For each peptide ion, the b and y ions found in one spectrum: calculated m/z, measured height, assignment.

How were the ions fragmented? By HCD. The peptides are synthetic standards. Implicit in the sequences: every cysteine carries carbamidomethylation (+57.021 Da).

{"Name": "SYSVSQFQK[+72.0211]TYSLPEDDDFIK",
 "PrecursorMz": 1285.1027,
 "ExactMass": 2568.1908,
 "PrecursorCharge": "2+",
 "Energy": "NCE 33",
 "mass": [147.113,251.103,260.197,338.135,407.265,522.292,637.319,752.346,927.421,978.441,1091.526,1178.558,1341.621,1442.669,1642.785],
 "height": [1001,1548,587,1747,886,992,1490,836,414,9999,1448,2163,804,2330,708],
 "ion": ["y1","b2","y2","b3","y3","y4","y5","y6","b8","y8","y9","y10","y11","y12","y13"]}

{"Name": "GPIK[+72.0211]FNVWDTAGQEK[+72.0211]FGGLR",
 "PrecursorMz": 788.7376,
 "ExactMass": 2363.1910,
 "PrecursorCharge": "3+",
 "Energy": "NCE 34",
 "mass": [155.081,175.119,268.166,288.203,345.224,375.219,402.246,468.282,532.280,549.314,615.350,749.430,828.461,878.473,1006.532,1014.541,1063.553,1129.568,1134.590,1235.638,1350.665],
 "height": [2639,7035,1157,2154,929,676,5424,2280,881,5698,1570,6069,4882,5043,2439,1201,9999,1296,2130,1356,2262],
 "ion": ["b2","y1","b3","y2","y3","y6^2","y4","b4","y9^2","y5","b5","y6","b7","y7","y8","b8","y9","b9","y10","y11","y12"]}

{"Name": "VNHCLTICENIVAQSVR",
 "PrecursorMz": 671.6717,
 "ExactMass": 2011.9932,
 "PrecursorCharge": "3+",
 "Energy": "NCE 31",
 "mass": [175.119,214.119,274.187,280.661,351.178,361.219,363.174,489.278,499.731,511.208,560.315,588.296,621.274,624.292,659.383,677.816,725.340,727.350,772.468,838.424,870.414,886.510,900.448,998.455,1015.553,1175.584,1241.540],
 "height": [6044,115,489,529,1665,837,751,2474,754,643,7006,1560,965,626,9999,321,1970,132,675,4824,777,1067,112,829,730,236,452],
 "ion": ["y1","b2","y2","y5^2","b3","y3","b6^2","y4","b8^2","b4","y5","y10^2","b10^2","b5","y6","b11^2","b6","b12^2","y7","b7","b15^2","y8","y15^2","b8","y9","y10","b10"]}

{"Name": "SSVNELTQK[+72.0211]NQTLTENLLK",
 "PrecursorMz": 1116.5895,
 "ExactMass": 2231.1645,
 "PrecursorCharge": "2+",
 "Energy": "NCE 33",
 "mass": [147.113,260.197,388.183,717.414,758.386,858.481,1059.604,1173.647,1373.763,1602.870,1616.813],
 "height": [5371,3767,7529,4743,7089,9999,3383,9389,5595,4687,3933],
 "ion": ["y1","y2","b4","y6","b13^2","y14^2","y9","y10","y11","y13","b14"]}

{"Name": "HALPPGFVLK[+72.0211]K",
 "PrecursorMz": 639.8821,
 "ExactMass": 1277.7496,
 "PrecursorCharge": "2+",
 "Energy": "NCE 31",
 "mass": [147.113,209.103,322.187,347.229,419.240,430.766,460.313,479.292,720.383,763.471,819.451,860.524,932.535,957.577,1070.661,1132.651,1141.698],
 "height": [9223,9999,5180,966,505,404,1627,1341,468,540,341,1279,297,7006,1113,131,1183],
 "ion": ["y1","b2","b3","y2","b4","y7^2","y3","y8^2","b7","y6","b8","y7","b9","y8","y9","b10","y10"]}

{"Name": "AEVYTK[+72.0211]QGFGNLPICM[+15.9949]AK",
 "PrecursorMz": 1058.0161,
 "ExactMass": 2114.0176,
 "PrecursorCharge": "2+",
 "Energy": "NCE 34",
 "mass": [147.113,201.087,218.150,300.155,365.185,463.219,564.266,764.383,1019.501,1223.591,1380.679],
 "height": [1457,9999,2267,6415,2558,1306,536,652,647,1059,471],
 "ion": ["y1","b2","y2","b3","y3","b4","b5","b6","y9","y11","b12"]}

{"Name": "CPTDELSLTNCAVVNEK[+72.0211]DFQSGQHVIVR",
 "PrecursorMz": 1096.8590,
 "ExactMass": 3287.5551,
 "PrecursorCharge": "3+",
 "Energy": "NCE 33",
 "mass": [175.119,274.187,387.271,486.340,623.399,743.394,808.479,864.937,895.511,914.471,1023.569,1170.638,1285.665,1485.781,1614.823,1728.866,1827.935,1927.003],
 "height": [7304,3491,7773,3303,5097,1276,5551,966,9677,2459,5356,9491,9999,4089,3366,7865,4987,917],
 "ion": ["y1","y2","y3","y4","y5","y12^2","y7","y14^2","y8","y15^2","y9","y10","y11","y12","y13","y14","y15","y16"]}

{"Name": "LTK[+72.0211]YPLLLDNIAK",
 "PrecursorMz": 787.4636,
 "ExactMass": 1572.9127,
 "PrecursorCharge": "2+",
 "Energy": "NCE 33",
 "mass": [147.113,215.139,218.150,331.234,415.255,445.277,498.808,507.815,560.304,673.388,786.472,996.609,1014.623,1159.672,1359.788],
 "height": [1774,2124,732,428,1841,1031,386,274,1009,973,1022,9999,437,3303,693],
 "ion": ["y1","b2","y2","y3","b3","y4","y9^2","b8^2","y5","y6","y7","y9","b8","y10","y11"]}

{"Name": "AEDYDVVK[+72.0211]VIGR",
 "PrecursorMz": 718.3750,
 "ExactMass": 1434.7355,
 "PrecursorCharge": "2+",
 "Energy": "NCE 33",
 "mass": [175.119,201.087,232.140,316.114,345.224,444.293,594.204,644.409,693.273,743.477,842.546,957.573,992.457,1120.636,1235.663],
 "height": [5258,5019,4248,6596,2949,3645,1174,6498,838,9999,6088,9057,616,3679,5039],
 "ion": ["y1","b2","y2","b3","y3","y4","b5","y5","b6","y6","y7","y8","b8","y9","y10"]}

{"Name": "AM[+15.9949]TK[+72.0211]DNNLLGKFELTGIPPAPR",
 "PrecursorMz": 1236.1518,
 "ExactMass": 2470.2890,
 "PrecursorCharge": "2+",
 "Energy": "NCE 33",
 "mass": [175.119,219.080,272.172,343.209,440.262,520.244,537.314,650.398,707.420],
 "height": [370,94,1744,121,250,31,9999,208,1313],
 "ion": ["y1","b2","y2","y3","y4","b4","y5","y6","y7"]}

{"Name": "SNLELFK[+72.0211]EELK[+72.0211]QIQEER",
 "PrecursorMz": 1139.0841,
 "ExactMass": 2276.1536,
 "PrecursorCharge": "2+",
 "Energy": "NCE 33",
 "mass": [175.119,202.082,304.162,315.166,433.204,444.209,557.293,558.306,561.263,674.347,704.361,802.405,802.414,1002.521,1115.605,1162.563,1244.648,1373.691,1573.807,1720.875,1833.959],
 "height": [4768,7348,4033,4013,2634,3557,1753,691,4960,3364,1122,6811,6811,6132,4772,1045,7192,9999,5463,4724,2246],
 "ion": ["y1","b2","y2","b3","y3","b4","b5","y8^2","y4","y5","b6","y6","b12^2","y7","y8","b9","y9","y10","y11","y12","y13"]}